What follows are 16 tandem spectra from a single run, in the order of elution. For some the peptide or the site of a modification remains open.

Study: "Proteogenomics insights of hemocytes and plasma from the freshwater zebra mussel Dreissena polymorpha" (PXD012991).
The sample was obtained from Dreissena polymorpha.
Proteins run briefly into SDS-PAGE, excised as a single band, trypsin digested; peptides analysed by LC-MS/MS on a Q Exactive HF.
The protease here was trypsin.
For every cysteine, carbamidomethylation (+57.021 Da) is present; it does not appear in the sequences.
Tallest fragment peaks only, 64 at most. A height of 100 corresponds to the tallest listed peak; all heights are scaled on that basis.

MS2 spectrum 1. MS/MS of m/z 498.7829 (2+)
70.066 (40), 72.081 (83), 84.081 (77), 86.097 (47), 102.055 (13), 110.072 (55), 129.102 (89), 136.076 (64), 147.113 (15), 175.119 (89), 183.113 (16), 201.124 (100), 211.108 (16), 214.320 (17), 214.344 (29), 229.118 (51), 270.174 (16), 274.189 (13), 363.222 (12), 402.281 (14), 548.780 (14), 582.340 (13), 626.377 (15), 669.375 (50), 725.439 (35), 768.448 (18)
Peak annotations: 175.119: y(1) +R, 274.189: y(2) +V, 582.340: y(4) +HK(carb), 669.375: y(5) +S, 768.448: y(6) +V, 229.118: b(2) +EV, 211.108: b(2)-18, 102.055: a(1), 201.124: a(2), 72.081: immonium V, 110.072: immonium H
Candidate sequences:
1. EVVSHK(carb)VR (confidence 0.30)
2. none of these (confidence 0.70)

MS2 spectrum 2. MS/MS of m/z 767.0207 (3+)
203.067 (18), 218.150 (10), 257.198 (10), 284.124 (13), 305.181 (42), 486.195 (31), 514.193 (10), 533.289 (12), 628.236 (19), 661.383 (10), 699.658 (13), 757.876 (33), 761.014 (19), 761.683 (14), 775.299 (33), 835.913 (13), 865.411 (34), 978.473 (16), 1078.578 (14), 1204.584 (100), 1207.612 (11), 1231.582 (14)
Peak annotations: 218.150: y(2) +AK, 305.181: y(3) +S, 533.289: y(5) +LD, 661.383: y(6) +K, 1078.578: y(10), 1207.612: y(11) +E, 835.913: y(16)^2, 203.067: b(2) +SD, 514.193: b(5) +SSH, 628.236: b(6) +N, 775.299: b(7) +F, 486.195: a(5), 761.014: prec-17^3, 257.198: internal KK
Candidate sequences:
1. SDSSHNFSAGTESSDKKLDSAK picked at isotope +1 (confidence 0.90)
Matched intensity: 52%
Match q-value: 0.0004
Stretches of unproven order: S1-D2, S3-H5, S8-T11, S13-K16, L18-D19, A21-K22

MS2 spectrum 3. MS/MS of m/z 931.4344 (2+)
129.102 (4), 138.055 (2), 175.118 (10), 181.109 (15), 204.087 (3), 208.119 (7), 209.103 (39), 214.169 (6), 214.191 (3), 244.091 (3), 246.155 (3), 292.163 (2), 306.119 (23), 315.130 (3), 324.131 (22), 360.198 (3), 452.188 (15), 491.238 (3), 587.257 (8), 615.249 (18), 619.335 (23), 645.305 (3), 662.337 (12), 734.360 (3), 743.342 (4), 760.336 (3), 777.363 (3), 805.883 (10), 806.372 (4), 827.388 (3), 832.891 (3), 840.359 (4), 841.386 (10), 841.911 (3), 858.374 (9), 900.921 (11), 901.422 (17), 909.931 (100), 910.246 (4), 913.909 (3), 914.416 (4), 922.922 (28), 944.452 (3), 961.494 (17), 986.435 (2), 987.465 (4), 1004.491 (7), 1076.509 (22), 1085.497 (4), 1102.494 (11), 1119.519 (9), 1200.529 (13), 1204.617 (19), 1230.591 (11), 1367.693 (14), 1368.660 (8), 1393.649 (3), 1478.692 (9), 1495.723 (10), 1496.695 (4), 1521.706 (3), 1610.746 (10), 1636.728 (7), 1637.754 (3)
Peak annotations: 175.118: y(1) +R, 246.155: y(2) +A, 360.198: y(3) +N, 491.238: y(4) +M, 662.337: y(5) +K(carb), 777.363: y(6) +D, 1004.491: y(8) +QV, 1119.519: y(9) +D, 827.388: y(13)^2, 209.103: b(2) +HA, 324.131: b(3) +D, 452.188: b(4) +Q, 615.249: b(5) +Y, 743.342: b(6) +K, 858.374: b(7) +D, 986.435: b(8) +Q, 1085.497: b(9) +V, 1200.529: b(10) +D, 645.305: y(5)-17, 760.336: y(6)-17, 987.465: y(8)-17, 1102.494: y(9)-17, 1230.591: y(10)-17, 1393.649: y(11)-17, 1521.706: y(12)-17, 1636.728: y(13)-17, 306.119: b(3)-18, 840.359: b(7)-18, 181.109: a(2), 587.257: a(5), 922.922: prec-17^2, 244.091: internal DQ, 292.163: internal YK, 315.130: internal ADQ
Candidate sequences:
1. HADQYKDQVDK(carb)MNAR (confidence 0.90)
Precursor error: +0.3 ppm
Matched intensity: 48%
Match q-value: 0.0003
Stretches of unproven order: H1-A2

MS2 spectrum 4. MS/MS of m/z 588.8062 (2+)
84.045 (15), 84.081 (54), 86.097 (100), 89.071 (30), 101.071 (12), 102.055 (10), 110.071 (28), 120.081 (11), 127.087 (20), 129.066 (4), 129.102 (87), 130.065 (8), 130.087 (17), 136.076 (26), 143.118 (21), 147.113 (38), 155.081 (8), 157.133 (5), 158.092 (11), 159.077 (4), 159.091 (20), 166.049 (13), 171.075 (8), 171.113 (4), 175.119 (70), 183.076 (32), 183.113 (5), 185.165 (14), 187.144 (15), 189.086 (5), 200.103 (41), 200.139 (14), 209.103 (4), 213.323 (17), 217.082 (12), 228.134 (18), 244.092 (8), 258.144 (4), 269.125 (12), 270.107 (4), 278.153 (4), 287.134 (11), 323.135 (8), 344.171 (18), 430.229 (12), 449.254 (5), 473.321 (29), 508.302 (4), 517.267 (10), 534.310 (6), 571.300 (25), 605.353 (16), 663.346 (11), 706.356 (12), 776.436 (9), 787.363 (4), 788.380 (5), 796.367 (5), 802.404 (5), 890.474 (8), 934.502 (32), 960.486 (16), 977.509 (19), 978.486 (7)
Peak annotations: 147.113: y(1) +K, 278.153: y(2) +M, 449.254: y(3) +K(carb), 706.356: y(5) +EQ, 890.474: y(7) +AL, 977.509: y(8) +S, 200.103: b(2) +AQ, 287.134: b(3) +S, 129.102: y(1)-18, 130.087: y(1)-17, 960.486: y(8)-17, 183.076: b(2)-17, 269.125: b(3)-18, 270.107: b(3)-17, 84.045: immonium E-18, 84.081: immonium K-17, 86.097: immonium L/I, 101.071: immonium Q, 102.055: immonium E
Candidate sequences:
1. AQSALEQK(carb)MK (confidence 0.80)
2. none of these (confidence 0.20)

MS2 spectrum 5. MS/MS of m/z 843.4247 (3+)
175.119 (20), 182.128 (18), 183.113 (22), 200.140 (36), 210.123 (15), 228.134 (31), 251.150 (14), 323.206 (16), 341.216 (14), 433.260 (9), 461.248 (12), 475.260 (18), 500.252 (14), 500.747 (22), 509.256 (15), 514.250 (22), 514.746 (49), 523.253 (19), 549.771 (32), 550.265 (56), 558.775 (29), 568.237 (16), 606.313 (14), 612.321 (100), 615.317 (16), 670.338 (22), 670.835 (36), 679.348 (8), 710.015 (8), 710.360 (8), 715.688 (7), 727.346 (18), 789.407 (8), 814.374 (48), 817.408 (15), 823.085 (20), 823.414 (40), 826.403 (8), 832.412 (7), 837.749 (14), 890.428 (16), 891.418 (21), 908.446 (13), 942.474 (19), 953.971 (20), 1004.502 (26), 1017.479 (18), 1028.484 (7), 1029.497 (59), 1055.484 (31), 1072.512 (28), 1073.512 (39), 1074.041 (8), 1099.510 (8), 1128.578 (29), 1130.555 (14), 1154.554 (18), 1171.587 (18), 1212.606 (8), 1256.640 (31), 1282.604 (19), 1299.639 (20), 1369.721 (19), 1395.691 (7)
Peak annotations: 175.119: y(1) +R, 475.260: y(4) +SNV, 612.321: y(5) +H, 727.346: y(6) +D, 814.374: y(7) +S, 1072.512: y(9) +SK(carb), 1171.587: y(10) +V, 1299.639: y(11) +Q, 228.134: b(2) +QV, 341.216: b(3) +L, 908.446: b(8), 523.253: b(9)^2 +H, 558.775: b(10)^2 +A, 615.317: b(11)^2 +I, 679.348: b(12)^2 +Q, 1055.484: y(9)-17, 1154.554: y(10)-17, 1282.604: y(11)-17, 1395.691: y(12)-17, 1017.479: y(18)-17^2, 210.123: b(2)-18, 323.206: b(3)-18, 461.248: b(4)-17, 890.428: b(8)-18, 891.418: b(8)-17, 1028.484: b(9)-17, 514.250: b(9)-18^2, 514.746: b(9)-17^2, 1099.510: b(10)-17, 549.771: b(10)-18^2, 550.265: b(10)-17^2, 1212.606: b(11)-17, 606.313: b(11)-18^2, 670.338: b(12)-18^2, 670.835: b(12)-17^2, 200.140: a(2), 837.749: prec-17^3, 251.150: internal LH
Candidate sequences:
1. QVLHTVDDHAIQVSK(carb)SDHSNVR (confidence 0.80)
2. none of these (confidence 0.20)

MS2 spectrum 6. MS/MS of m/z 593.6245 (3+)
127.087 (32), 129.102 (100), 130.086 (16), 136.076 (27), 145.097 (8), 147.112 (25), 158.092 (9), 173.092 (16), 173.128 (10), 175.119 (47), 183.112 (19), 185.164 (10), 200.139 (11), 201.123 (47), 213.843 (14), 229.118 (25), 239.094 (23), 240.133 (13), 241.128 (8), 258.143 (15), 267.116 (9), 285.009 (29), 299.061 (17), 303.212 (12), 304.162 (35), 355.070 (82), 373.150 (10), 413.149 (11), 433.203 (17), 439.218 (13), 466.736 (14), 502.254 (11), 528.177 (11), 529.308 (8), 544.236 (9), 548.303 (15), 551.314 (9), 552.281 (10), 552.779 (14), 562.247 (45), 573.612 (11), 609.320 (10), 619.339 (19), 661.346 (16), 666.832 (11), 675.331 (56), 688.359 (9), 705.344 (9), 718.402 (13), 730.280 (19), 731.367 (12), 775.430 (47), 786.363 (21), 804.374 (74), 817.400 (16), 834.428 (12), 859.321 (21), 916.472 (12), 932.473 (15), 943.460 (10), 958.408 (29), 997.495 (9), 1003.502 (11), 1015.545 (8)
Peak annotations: 175.119: y(1) +R, 304.162: y(2) +E, 433.203: y(3) +E, 562.247: y(4) +E, 675.331: y(5) +L, 804.374: y(6) +E, 932.473: y(7) +K, 466.736: y(7)^2, 1003.502: y(8) +A, 502.254: y(8)^2, 666.832: y(11)^2 +DLT, 552.779: b(9)^2, 609.320: b(10)^2 +L, 158.092: y(1)-17, 544.236: y(4)-18, 786.363: y(6)-18, 817.400: y(13)-17^2
Candidate sequences:
1. QK(carb)M(ox)DLTAKELEEER (confidence 0.90)
Precursor error: +0.0 ppm
Matched intensity: 31%
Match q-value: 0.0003
Stretches of unproven order: Q1-M3, D4-T6

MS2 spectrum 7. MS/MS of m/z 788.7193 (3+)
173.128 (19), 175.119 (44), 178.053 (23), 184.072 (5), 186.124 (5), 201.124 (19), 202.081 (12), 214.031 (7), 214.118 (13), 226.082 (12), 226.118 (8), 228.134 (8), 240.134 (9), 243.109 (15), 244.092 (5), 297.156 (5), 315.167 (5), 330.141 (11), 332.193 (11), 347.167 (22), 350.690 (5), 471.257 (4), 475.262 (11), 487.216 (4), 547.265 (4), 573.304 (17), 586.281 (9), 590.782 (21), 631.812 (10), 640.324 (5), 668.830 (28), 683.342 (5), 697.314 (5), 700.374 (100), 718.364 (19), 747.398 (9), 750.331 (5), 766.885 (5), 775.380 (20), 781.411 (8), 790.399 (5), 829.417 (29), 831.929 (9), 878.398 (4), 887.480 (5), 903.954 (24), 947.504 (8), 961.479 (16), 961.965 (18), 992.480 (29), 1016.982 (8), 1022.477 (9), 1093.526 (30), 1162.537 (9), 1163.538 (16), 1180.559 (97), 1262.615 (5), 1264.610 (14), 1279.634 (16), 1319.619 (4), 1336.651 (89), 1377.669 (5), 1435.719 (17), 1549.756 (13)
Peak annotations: 175.119: y(1) +R, 347.167: y(3) +GD, 475.262: y(4) +K, 700.374: y(6) +PQ, 350.690: y(6)^2, 829.417: y(7) +E, 992.480: y(8) +Y, 1093.526: y(9) +T, 547.265: y(9)^2, 1180.559: y(10) +S, 590.782: y(10)^2, 1279.634: y(11) +V, 640.324: y(11)^2, 1336.651: y(12) +G, 668.830: y(12)^2, 1435.719: y(13) +V, 718.364: y(13)^2, 1549.756: y(14) +N, 775.380: y(14)^2, 831.929: y(15)^2 +L, 903.954: y(17)^2 +GS, 201.124: b(2) +IS, 315.167: b(3) +N, 330.141: y(3)-17, 683.342: y(6)-17, 1162.537: y(10)-18, 1163.538: y(10)-17, 1262.615: y(11)-17, 631.812: y(11)-17^2, 1319.619: y(12)-17, 1016.982: y(19)-17^2, 297.156: b(3)-18, 173.128: a(2), 184.072: internal SN-18, 186.124: internal KG, 202.081: internal SN, 214.118: internal NV, 226.118: internal PQ, 228.134: internal LN, 243.109: internal NQ, 244.092: internal QN(deam)
Candidate sequences:
1. ISNQN(deam)GSLNVGVSTYEPQKGDR (confidence 0.98)
Precursor error: +0.3 ppm
Matched intensity: 80%
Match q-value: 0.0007
Stretches of unproven order: I1-S2, Q4-N5, G6-S7, P17-Q18, G20-D21

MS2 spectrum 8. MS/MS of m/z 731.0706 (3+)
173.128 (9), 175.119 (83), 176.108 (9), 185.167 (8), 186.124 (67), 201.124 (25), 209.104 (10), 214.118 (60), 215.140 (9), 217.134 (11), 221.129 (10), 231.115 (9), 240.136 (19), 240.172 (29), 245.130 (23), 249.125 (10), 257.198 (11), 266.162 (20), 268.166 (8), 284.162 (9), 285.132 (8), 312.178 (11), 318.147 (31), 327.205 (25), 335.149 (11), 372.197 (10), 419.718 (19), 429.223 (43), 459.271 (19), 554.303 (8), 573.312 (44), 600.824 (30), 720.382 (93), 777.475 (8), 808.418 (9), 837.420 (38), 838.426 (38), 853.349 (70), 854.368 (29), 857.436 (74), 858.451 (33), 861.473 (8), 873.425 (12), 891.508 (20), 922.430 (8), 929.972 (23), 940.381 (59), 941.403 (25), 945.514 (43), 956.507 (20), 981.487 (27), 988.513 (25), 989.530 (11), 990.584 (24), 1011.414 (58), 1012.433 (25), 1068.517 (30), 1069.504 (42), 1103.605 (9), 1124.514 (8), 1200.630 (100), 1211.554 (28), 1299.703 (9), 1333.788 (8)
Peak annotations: 175.119: y(1) +R, 459.271: y(5), 573.312: y(6) +N, 720.382: y(7) +F, 857.436: y(8) +H, 429.223: y(8)^2, 956.507: y(9) +V, 1200.630: y(11) +PF, 600.824: y(11)^2, 1299.703: y(12) +V, 214.118: b(2) +NV, 327.205: b(3) +I, 891.508: b(8), 990.584: b(9) +V, 1333.788: b(12) +PFV, 186.124: a(2), 209.104: internal AH, 217.134: internal PF-28, 245.130: internal PF, 266.162: internal HK
Candidate sequences:
1. NVIAHKEVVPFVHFNGAVGR picked at isotope +1 (confidence 0.99)
Matched intensity: 46%
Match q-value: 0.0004
Stretches of unproven order: N1-V2, A4-V8, P10-F11, G16-G19

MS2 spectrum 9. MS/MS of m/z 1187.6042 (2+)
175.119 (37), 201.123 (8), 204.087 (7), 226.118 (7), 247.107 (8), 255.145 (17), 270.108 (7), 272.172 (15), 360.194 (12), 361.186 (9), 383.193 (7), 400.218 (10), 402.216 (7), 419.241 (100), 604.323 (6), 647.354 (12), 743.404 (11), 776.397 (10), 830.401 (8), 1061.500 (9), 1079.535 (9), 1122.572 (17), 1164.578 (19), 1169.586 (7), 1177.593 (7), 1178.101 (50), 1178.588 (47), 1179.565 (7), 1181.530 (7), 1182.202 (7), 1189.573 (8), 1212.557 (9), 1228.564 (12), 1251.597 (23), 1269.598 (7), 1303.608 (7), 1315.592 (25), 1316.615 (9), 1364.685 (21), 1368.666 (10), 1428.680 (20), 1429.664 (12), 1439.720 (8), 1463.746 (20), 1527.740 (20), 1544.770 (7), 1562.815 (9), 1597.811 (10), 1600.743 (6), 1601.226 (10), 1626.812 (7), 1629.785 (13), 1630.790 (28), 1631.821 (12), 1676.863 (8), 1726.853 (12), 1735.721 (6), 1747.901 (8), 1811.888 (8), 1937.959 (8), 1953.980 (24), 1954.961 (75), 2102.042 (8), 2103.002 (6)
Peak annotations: 175.119: y(1) +R, 272.172: y(2) +P, 419.241: y(3) +F, 647.354: y(5) +LD, 776.397: y(6) +E, 1629.785: y(13), 743.404: b(7), 1269.598: b(11), 1368.666: b(12) +V, 1953.980: b(17), 255.145: y(2)-17, 402.216: y(3)-17, 270.108: b(3)-18, 1122.572: b(10)-18, 1251.597: b(11)-18, 1177.593: prec-18^2, 1178.101: prec-17^2, 1630.790: y(13) M+1
Candidate sequences:
1. EASVTVRPNWEVVEELDFPR picked at isotope +2 (confidence 0.90)
Matched intensity: 41%
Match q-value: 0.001
Stretches of unproven order: E1-R7, P8-E11, V13-E14, L16-D17

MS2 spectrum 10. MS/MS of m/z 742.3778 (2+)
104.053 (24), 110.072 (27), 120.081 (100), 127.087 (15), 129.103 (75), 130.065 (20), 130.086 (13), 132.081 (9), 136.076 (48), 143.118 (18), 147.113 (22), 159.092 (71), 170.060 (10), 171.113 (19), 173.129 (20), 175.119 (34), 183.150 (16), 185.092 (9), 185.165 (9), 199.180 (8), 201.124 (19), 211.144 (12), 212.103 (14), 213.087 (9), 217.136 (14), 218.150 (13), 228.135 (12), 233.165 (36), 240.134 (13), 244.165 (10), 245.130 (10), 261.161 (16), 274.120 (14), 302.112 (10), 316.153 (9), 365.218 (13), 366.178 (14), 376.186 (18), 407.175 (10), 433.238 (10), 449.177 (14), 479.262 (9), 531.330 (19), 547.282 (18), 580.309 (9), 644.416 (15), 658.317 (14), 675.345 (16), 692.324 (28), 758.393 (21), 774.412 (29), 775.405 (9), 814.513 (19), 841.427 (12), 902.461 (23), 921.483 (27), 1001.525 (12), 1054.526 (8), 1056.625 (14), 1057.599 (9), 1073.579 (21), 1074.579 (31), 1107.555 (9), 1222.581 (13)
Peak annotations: 147.113: y(1) +K, 433.238: y(4) +TGQ, 547.282: y(5) +N, 675.345: y(6) +Q, 774.412: y(7) +V, 921.483: y(8) +F, 1107.555: y(9) +W, 1222.581: y(10) +D, 261.161: b(2) +IF, 376.186: b(3) +D, 129.103: y(1)-18, 130.086: y(1)-17, 658.317: y(6)-17, 233.165: a(2), 120.081: immonium F, 159.092: immonium W
Candidate sequences:
1. IFDWFVQNTGQK picked at isotope +1 (confidence 0.99)
Matched intensity: 39%
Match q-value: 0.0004
Stretches of unproven order: I1-F2, T9-Q11

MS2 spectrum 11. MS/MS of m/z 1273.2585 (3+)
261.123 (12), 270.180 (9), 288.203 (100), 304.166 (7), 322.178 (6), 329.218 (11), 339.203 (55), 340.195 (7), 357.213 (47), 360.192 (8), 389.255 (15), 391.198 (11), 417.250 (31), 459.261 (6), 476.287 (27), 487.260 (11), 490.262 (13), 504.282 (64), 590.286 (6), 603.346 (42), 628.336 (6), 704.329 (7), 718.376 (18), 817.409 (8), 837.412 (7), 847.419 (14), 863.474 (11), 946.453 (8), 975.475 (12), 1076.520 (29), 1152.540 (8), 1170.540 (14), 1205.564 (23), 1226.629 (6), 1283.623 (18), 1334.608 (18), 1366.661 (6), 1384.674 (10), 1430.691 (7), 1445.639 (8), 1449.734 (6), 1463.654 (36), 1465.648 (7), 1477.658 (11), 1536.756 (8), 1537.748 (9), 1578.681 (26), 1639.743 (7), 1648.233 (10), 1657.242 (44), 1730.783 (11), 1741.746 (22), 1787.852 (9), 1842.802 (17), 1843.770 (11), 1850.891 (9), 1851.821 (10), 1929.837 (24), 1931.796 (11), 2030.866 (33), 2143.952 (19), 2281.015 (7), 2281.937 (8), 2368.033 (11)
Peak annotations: 288.203: y(2) +LR, 490.262: y(4) +SD, 603.346: y(5) +I, 718.376: y(6) +D, 847.419: y(7) +E, 975.475: y(8) +Q, 1076.520: y(9) +T, 1205.564: y(10) +E, 1334.608: y(11) +E, 1463.654: y(12) +E, 1578.681: y(13) +D, 1741.746: y(14) +Y, 1842.802: y(15) +T, 1929.837: y(16) +S, 2030.866: y(17) +T, 2143.952: y(18) +L, 2281.015: y(19) +H, 2368.033: y(20) +S, 1477.658: y(25)^2, 1657.242: y(28)^2 +PYV, 1730.783: y(29)^2 +F, 357.213: b(3) +DKL, 504.282: b(4) +F, 863.474: b(7) +PYV, 1449.734: b(12), 1536.756: b(13) +S, 837.412: b(14)^2 +H, 1445.639: y(12)-18, 1648.233: y(28)-18^2, 339.203: b(3)-18, 487.260: b(4)-17, 329.218: a(3), 476.287: a(4), 261.123: internal PY, 360.192: internal PYV, 389.255: internal KLF, 590.286: internal PYVTE, 704.329: internal PYVTEN, 1537.748: b(13) M+1
Candidate sequences:
1. DKLFPYVTENIESHLTSTYDEEETQEDISDLR picked at isotope +1 (confidence 0.99)
Matched intensity: 78%
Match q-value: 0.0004
Stretches of unproven order: D1-L3, P5-V7, T8-E12, S29-D30, L31-R32

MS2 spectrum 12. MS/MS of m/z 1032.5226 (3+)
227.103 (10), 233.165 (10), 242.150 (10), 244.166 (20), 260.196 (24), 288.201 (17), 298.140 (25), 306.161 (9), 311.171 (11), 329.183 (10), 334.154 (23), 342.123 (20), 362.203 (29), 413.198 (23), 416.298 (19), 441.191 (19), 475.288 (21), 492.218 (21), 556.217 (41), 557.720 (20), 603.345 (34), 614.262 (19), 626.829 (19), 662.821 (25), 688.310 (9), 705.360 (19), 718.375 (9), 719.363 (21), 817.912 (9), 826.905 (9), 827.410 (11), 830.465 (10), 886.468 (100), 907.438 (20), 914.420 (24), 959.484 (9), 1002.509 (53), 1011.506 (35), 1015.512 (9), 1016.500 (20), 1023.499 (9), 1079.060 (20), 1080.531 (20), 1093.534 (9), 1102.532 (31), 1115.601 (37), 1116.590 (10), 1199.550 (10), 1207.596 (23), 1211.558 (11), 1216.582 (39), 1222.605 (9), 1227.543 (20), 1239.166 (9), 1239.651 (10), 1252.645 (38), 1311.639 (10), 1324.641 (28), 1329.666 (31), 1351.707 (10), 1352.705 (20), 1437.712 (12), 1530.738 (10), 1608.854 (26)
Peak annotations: 362.203: y(4), 475.288: y(5) +I, 603.345: y(7) +GA, 718.375: y(8) +D, 886.468: y(10) +PA, 1015.512: y(11) +E, 1102.532: y(12) +S, 1216.582: y(13) +N, 1329.666: y(14) +L, 334.154: b(2) +FW, 914.420: b(7), 1211.558: b(10) +PEA, 1324.641: b(11) +I, 662.821: b(11)^2, 1437.712: b(12) +I, 719.363: b(12)^2, 826.905: b(14)^2 +QS, 1199.550: y(13)-17, 1311.639: y(14)-18, 817.912: b(14)-18^2, 306.161: a(2), 242.150: internal GAI, 298.140: internal PEA, 311.171: internal IQS-18, 329.183: internal IQS, 827.410: b(14)^2 M+1
Candidate sequences:
1. FWEAHKDPEAIIQSLLNSEPADGAIGTGK picked at isotope +1 (confidence 0.99)
Matched intensity: 43%
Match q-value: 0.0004
Stretches of unproven order: F1-W2, E3-D7, P8-A10, Q13-S14, P20-A21, G23-A24, G26-K29

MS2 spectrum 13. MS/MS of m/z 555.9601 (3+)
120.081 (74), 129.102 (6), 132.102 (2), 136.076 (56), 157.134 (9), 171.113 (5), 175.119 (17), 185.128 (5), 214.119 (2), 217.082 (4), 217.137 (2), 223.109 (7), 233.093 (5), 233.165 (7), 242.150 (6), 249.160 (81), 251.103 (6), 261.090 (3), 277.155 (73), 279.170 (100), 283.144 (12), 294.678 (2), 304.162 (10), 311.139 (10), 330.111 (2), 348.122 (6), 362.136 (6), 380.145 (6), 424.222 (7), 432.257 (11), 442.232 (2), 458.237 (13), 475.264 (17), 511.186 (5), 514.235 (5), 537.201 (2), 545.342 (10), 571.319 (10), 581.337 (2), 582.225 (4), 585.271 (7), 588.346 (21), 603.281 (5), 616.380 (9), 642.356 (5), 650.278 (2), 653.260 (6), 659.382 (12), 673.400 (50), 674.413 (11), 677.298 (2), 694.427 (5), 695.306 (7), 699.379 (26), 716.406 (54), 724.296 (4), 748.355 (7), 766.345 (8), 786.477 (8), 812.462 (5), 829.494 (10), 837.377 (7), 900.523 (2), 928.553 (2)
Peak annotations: 175.119: y(1) +R, 304.162: y(2) +E, 475.264: y(3) +K(carb), 588.346: y(4) +L, 294.678: y(4)^2, 659.382: y(5) +A, 716.406: y(6) +G, 829.494: y(7) +L, 900.523: y(8) +A, 251.103: b(2) +YS, 380.145: b(3) +E, 511.186: b(4) +M, 695.306: b(6) +IA, 766.345: b(7) +A, 837.377: b(8) +A, 458.237: y(3)-17, 571.319: y(4)-17, 642.356: y(5)-17, 699.379: y(6)-17, 812.462: y(7)-17, 233.093: b(2)-18, 362.136: b(3)-18, 677.298: b(6)-18, 223.109: a(2), 214.119: internal AAA, 242.150: internal ALG, 330.111: internal SEM-18, 348.122: internal SEM, 136.076: immonium Y
Candidate sequences:
1. YSEMIAAALGALK(carb)ER (confidence 0.90)
Precursor error: +1.7 ppm
Matched intensity: 38%
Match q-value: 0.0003
Stretches of unproven order: Y1-S2, I5-A6

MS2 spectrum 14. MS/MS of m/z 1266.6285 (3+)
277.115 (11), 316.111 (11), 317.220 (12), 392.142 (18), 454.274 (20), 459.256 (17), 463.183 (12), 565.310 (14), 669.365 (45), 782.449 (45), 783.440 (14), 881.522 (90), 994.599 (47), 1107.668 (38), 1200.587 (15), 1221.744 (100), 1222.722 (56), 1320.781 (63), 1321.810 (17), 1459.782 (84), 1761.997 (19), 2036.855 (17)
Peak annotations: 317.220: y(3) +LGK, 454.274: y(4) +H, 669.365: y(6) +SQ, 782.449: y(7) +L, 881.522: y(8) +V, 994.599: y(9) +I, 1107.668: y(10) +L, 1221.744: y(11) +N, 1320.781: y(12) +V, 277.115: b(2) +FE, 392.142: b(3) +D, 463.183: b(4) +A, 2036.855: b(18), 565.310: y(5)-17, 316.111: internal EDA
Candidate sequences:
1. FEDAEGCLQEALDKDSNNPETLVNLIVLSQHLGK picked at isotope +1 (confidence 0.55)
2. FEDAEGCLQEALDKDSNNPETLVN(deam)LIVLSQHLGK (confidence 0.25)
3. none of these (confidence 0.20)
Deamidation and a 13C precursor both add about 1 Da.

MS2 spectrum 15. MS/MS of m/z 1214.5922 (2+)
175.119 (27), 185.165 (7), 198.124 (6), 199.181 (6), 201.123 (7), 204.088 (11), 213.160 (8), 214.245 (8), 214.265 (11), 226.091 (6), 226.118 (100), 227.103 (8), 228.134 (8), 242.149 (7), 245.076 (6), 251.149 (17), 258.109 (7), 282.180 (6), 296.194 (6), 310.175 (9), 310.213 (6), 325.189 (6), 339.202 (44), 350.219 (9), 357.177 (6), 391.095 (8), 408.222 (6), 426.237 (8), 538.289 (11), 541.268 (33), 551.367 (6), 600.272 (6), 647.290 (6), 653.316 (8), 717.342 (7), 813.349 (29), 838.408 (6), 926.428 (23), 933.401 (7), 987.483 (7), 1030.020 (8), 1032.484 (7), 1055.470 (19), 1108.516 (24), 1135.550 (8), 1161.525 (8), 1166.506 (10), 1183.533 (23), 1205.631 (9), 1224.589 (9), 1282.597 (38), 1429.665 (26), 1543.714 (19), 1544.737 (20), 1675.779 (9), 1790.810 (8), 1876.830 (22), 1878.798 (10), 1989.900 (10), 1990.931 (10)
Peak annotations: 310.175: y(2) +YK, 538.289: y(4) +DL, 653.316: y(5) +D, 813.349: y(6) +C, 926.428: y(7) +L, 1055.470: y(8) +E, 1183.533: y(9) +Q, 1282.597: y(10) +V, 1429.665: y(11) +F, 1543.714: y(12) +N, 1876.830: y(15) +SDM, 1989.900: y(16) +L, 213.160: b(2) +VL, 310.213: b(3) +P, 1166.506: y(9)-17, 185.165: a(2), 339.202: internal LPQ, 357.177: internal VQE, 391.095: internal CDD, 426.237: internal PQLS
Candidate sequences:
1. VLPQLSDMNFVQELCDDLYK picked at isotope +1 (confidence 0.95)
Matched intensity: 42%
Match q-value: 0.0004
Stretches of unproven order: V1-L2, S6-M8, D17-L18, Y19-K20

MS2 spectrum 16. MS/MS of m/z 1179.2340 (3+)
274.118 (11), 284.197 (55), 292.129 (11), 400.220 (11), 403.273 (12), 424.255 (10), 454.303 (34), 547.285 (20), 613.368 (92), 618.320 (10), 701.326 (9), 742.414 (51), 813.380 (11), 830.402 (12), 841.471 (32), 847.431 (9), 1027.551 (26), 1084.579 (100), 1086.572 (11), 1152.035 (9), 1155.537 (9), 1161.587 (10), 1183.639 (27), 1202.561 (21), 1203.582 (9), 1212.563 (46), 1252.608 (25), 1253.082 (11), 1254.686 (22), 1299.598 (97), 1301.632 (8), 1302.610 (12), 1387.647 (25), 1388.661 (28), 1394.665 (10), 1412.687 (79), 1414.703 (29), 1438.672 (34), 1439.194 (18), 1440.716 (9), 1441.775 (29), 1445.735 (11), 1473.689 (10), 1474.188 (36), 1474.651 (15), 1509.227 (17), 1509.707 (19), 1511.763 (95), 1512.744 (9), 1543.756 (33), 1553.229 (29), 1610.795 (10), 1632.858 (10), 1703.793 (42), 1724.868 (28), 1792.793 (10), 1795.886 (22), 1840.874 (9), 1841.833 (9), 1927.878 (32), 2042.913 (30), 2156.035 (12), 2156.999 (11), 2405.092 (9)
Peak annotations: 613.368: y(5), 742.414: y(6) +E, 841.471: y(7) +V, 1027.551: y(8) +W, 1084.579: y(9) +G, 1183.639: y(10) +V, 1254.686: y(11) +A, 1414.703: y(12) +C, 1543.756: y(13) +E, 1703.793: y(14) +C, 1840.874: y(15) +H, 1927.878: y(16) +S, 2042.913: y(17) +D, 1152.035: y(19)^2 +FL, 1202.561: y(20)^2 +T, 1301.632: y(22)^2 +VV, 1387.647: y(24)^2 +GD, 1473.689: y(26)^2 +AT, 1509.227: y(27)^2 +A, 284.197: b(3) +LLG, 274.118: internal GFS-18, 292.129: internal GFS, 1474.188: y(26)^2 M+1
Candidate sequences:
1. LLGFSAATGDVVTFLDSHCECAVGWVEPLLDR picked at isotope +1 (confidence 0.99)
Matched intensity: 46%
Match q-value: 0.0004
Stretches of unproven order: L1-G3, F4-S5, A7-T8, G9-D10, F14-L15, P28-R32